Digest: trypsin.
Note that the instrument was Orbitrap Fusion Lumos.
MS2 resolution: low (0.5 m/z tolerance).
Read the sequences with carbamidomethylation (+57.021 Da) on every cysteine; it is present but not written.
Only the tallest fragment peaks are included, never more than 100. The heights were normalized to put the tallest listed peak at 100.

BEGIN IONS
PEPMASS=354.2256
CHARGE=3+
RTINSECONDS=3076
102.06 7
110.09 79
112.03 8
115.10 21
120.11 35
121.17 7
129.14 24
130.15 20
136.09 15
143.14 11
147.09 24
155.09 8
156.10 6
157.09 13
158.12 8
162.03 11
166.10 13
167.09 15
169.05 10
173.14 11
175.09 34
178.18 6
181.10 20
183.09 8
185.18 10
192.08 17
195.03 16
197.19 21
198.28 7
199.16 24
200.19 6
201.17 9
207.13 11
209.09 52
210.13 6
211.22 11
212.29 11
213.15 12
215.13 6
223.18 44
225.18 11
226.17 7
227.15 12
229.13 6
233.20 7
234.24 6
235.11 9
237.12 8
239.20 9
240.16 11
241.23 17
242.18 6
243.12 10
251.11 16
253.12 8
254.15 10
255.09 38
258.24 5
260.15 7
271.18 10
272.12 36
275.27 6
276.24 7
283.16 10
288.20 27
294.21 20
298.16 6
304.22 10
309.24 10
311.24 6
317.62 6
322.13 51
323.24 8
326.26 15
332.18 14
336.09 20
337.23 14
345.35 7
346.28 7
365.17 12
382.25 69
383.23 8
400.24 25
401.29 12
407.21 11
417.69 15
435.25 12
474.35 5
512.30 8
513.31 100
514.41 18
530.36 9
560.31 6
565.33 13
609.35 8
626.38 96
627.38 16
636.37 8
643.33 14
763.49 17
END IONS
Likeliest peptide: ILAHILQPR, 99%
Theoretical neutral mass: 1059.6553 Da
Precursor mass error: -0.3 ppm
Backbone bonds with an ion: 8 of 8
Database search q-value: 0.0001
Neutral mass: 1059.655 Da
Order not shown by the fragments: none
Peaks accounted for:
175.09 y1
272.12 y2
400.24 y3
513.31 y4
626.38 y5
763.49 y6
417.69 y7²⁺
474.35 y8²⁺
227.15 b2
298.16 b3
435.25 b4
157.09 y1-H2O
254.15 y2-H2O
530.36 b5-H2O
199.16 a2
209.09 b4-H2O²⁺ or b2-H2O
255.09 y2-NH3 or y6³⁺
382.25 y6²⁺ or y3-H2O
110.09 imm H
514.41 y4 isotope
627.38 y5 isotope